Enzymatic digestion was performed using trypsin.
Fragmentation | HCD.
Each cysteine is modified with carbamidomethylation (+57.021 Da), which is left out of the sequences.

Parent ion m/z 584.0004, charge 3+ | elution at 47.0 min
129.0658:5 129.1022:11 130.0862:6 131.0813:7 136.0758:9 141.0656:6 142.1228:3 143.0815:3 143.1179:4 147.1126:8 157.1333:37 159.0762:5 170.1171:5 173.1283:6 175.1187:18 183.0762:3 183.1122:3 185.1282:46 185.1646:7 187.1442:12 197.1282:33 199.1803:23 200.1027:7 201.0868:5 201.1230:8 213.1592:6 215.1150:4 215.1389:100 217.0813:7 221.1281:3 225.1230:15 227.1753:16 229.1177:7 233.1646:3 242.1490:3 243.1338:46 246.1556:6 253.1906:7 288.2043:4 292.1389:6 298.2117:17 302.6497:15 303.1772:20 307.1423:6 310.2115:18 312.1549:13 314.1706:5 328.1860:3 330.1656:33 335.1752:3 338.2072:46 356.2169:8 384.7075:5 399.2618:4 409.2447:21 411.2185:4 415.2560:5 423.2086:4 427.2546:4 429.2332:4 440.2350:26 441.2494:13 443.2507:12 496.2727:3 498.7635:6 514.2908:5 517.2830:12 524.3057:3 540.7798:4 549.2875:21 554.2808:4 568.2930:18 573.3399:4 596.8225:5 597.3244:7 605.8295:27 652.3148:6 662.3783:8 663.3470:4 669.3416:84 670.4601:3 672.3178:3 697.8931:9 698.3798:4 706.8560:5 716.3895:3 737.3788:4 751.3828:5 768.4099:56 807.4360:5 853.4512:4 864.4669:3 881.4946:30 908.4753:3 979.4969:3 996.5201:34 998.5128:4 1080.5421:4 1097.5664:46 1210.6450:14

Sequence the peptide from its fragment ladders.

A neutral mass of 1748.979 Da follows from the precursor at m/z 584.0004 with charge 3+.

From the C-terminus, the y series, with water plus one proton (19.018) as its origin:
y1 175.1187: +156.1009 = R
y2 303.1772: +128.0585 = Q
y3 440.2350: +137.0578 = H
y4 568.2930: +128.0580 = Q
y5 669.3416: +101.0486 = T
y6 768.4099: +99.0683 = V
y7 881.4946: +113.0847 = L/I
y8 996.5201: +115.0255 = D
y9 1097.5664: +101.0463 = T
y10 1210.6450: +113.0786 = L/I
The whole peptide (MH+) lies 539.34 above the last y ion, matching a gap (residues unknown)

b series, N-terminal end first, starting from the mass of a proton (1.007):
b2 243.1338: +242.1265 = a gap consistent with E + L/I, or K + N
b3 356.2169: +113.0831 = L/I
b4 427.2546: +71.0377 = A

From b 427.2546, y 1210.6450 and the neutral mass: 113.09 = L/I

The steps fix <242.1265>LALLTDLVTQHQR, where a mass stands for residues that they leave open. Each L may be isoleucine.

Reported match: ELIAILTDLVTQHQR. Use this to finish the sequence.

EL weighs 242.127, for the gap of 242.1265.
Calculated mass 1748.978 Da; observed 1748.979 Da.

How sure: very high
Explained peaks: 157.1333 int(IA-CO) | 173.1283 int(VT-CO) | 175.1187 y1 | 183.1122 int(VT-H2O) | 185.1282 int(IA) | 185.1646 int(LV-CO) | 199.1803 int(LI-CO) | 201.1230 int(VT) | 213.1592 int(LV) | 215.1389 a2 | 217.0813 int(TD) | 225.1230 b2-H2O | 227.1753 int(LI) | 229.1177 int(DL) | 243.1338 b2 | 298.2117 int(LIA) | 303.1772 y2 | 312.1549 int(LTD-H2O) | 328.1860 int(DLV) | 330.1656 int(LTD) | 335.1752 y5²⁺ | 338.2072 b3-H2O | 356.2169 b3 | 384.7075 y6²⁺ | 399.2618 a4 | 409.2447 b4-H2O | 423.2086 y3-NH3 | 427.2546 b4 | 429.2332 int(TDLV) | 440.2350 y3 | 441.2494 y7²⁺ | 443.2507 int(ILTD) | 498.7635 y8²⁺ | 540.7798 y9-NH3²⁺ | 549.2875 y9²⁺ | 568.2930 y4 | 596.8225 y10-H2O²⁺ | 597.3244 y10-H2O²⁺ isotope | 605.8295 y10²⁺ | 652.3148 y5-NH3 | 669.3416 y5 | 697.8931 y12²⁺ | 751.3828 y6-NH3 | 768.4099 y6 | 864.4669 y7-NH3 | 881.4946 y7 | 979.4969 y8-NH3 | 996.5201 y8 | 1080.5421 y9-NH3 | 1097.5664 y9 | 1210.6450 y10